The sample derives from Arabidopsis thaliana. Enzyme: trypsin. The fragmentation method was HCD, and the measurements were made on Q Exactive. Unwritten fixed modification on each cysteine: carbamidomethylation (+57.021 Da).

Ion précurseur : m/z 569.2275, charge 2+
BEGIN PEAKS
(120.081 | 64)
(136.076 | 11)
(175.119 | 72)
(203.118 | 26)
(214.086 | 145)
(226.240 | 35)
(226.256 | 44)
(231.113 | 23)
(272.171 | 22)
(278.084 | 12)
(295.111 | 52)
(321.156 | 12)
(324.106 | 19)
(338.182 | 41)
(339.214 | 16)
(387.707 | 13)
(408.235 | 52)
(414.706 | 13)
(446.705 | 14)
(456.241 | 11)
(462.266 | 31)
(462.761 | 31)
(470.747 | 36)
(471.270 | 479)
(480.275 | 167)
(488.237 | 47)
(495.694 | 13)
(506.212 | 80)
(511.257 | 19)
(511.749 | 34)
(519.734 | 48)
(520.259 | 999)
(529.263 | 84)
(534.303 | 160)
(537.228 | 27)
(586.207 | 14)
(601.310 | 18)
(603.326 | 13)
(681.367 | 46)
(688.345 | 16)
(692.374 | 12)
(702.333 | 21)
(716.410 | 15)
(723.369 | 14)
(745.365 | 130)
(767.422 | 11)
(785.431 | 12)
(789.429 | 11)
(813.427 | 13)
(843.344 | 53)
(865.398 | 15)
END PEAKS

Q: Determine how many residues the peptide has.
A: The peptide has 9 residues.

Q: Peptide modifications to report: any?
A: Reportable modification: yes; oxidation on M2, phosphorylation on S6 and oxidation on M7.

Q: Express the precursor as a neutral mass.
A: M = (m/z − 1.00728) × 2 = 1136.440 Da.

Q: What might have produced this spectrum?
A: FM[+15.9949]GSLS[+79.9663]M[+15.9949]PR
Confidence: very strong
Lower-ranked matches: none

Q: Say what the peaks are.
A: 175.119 = y1; 272.171 = y2; 586.207 = y4; 843.344 = y7; 495.694 = y8²⁺; 295.111 = b2; 601.310 = y5-H3PO4; 688.345 = y6-H3PO4; 745.365 = y7-H3PO4; 446.705 = y8-H3PO4²⁺; 231.113 = b2-CH4SO; 537.228 = prec-CH4SO²⁺; 120.081 = Imm-F